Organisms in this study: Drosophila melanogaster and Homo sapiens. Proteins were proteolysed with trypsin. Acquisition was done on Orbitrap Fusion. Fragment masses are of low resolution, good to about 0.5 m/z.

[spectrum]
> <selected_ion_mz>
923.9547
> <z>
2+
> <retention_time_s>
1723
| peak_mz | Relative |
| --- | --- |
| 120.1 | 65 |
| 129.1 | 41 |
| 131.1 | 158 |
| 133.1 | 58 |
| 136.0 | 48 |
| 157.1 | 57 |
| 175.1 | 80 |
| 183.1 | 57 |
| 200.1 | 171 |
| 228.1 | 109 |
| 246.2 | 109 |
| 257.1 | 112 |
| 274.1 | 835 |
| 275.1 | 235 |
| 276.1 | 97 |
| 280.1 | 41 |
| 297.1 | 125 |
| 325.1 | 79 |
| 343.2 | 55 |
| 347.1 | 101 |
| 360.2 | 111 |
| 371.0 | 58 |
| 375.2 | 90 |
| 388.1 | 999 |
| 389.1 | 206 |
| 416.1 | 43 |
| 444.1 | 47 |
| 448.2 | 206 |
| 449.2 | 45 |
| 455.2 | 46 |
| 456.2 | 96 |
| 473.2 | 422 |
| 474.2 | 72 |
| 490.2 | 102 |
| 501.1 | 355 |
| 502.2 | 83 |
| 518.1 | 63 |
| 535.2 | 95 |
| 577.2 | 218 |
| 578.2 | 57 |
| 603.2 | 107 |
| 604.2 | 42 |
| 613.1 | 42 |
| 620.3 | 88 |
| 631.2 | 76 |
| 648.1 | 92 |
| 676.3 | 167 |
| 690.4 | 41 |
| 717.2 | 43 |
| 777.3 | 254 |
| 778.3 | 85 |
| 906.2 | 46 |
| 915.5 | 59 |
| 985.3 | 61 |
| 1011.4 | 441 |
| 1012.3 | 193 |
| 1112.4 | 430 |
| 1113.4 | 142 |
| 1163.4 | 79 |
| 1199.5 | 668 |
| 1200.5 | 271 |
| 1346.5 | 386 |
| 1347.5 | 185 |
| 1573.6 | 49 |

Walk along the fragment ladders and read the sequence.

At charge 2+, a precursor m/z of 923.9547 gives a neutral mass of 1845.895 Da.

y series, read from the C-terminus, starting from water plus a proton (19.018):
y1 175.1: +156.1 = R
y3 347.1: +172.0 = possibly A + T, or D + G
y4 448.2: +101.1 = T
y5 577.2: +129.0 = E
y6 676.3: +99.1 = V
y7 777.3: +101.0 = T
y9 1011.4: +234.1 = possibly A + Y, or F + S, or H + P, or M(+15.99) + S
y10 1112.4: +101.0 = T
y11 1199.5: +87.1 = S
y12 1346.5: +147.0 = F
y14 1573.6: +227.1 = possibly A + R, or K/Q + V, or L/I + N
From the last y ion up to MH+: 273.3 = possibly C(+57.02) + L/I, or S + W

Reading from the N-terminal end, the b series starts at a proton (1.007):
b2 274.1: +273.1 = possibly C(+57.02) + L/I, or S + W
b3 388.1: +114.0 = N
b4 501.1: +113.0 = L/I
b5 648.1: +147.0 = F

The steps fix <273.1>NLFST<234.1>TVET<172.0>R, where a mass stands for residues that they leave open. L stands for leucine or isoleucine, which have the same mass.

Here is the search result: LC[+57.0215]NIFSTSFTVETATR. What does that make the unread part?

- LC[+57.0215]: calculated 273.115, observed 273.1
- SF: calculated 234.100, observed 234.1
- AT: calculated 172.085, observed 172.0
Whole peptide: calculated 1845.893 Da, measured 1845.895.

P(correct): 99%
Fragment matches: 388.1 is b3, 274.1 is b2, 1199.5 is y11, 1011.4 is y9, 1112.4 is y10, 473.2 is a4, 1346.5 is y12, 501.1 is b4, 1200.5 is y11 isotope, 777.3 is y7, 577.2 is y5, 389.1 is b3 isotope, 448.2 is y4, 1012.3 is y9 isotope, 1347.5 is y12 isotope, 676.3 is y6, 1113.4 is y10 isotope, 257.1 is b2-NH3, 360.2 is a3, 246.2 is a2, 347.1 is y3, 648.1 is b5, 620.3 is a5, 778.3 is y7 isotope, 502.2 is b4 isotope, 175.1 is y1, 631.2 is b5-NH3, 120.1 is imm(F), 371.0 is b3-NH3, 157.1 is y1-H2O, 578.2 is y5 isotope, 1573.6 is y14, 906.2 is b8-NH3, 449.2 is y4 isotope, 717.2 is b6-H2O